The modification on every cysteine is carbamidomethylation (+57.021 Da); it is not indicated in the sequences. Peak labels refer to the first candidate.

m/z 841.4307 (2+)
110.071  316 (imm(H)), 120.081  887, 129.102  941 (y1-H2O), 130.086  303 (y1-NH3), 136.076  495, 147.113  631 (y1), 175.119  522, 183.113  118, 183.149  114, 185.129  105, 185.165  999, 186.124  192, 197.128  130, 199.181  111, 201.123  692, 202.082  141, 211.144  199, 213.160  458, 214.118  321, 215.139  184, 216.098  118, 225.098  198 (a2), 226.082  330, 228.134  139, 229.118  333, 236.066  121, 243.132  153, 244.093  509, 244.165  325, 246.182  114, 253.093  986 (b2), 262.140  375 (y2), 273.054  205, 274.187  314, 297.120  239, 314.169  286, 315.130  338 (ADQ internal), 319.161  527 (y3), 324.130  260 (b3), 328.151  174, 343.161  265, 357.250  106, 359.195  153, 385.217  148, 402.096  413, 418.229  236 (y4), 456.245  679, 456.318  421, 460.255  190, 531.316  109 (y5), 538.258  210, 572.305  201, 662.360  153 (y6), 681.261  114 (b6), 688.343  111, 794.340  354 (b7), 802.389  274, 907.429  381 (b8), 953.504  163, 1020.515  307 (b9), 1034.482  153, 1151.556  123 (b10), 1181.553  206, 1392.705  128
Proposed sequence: DHADQNILIMLVGN(+0.98)K
Confidence: confident, 98%
Alternatives: none close
Mods: deamidation on N14 | Monoisotopic mass: 1680.8505 Da | Mass error: -2.2 ppm | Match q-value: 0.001 | Neutral mass: 1680.847 Da | Order taken from the database: D1-H2, D4-N6

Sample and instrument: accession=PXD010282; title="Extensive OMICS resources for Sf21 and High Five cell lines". Organisms in this study: Spodoptera frugiperda and Trichoplusia ni. The sample: strain: Sf21; material: cells; extract: tryptic peptides, high pH reversed-phase prefractionated; method: MaxQuant Andromeda peak list, HCD FTMS. The peptides come from proteins digested with trypsin. Note that fragments of known charge are reported as if singly charged.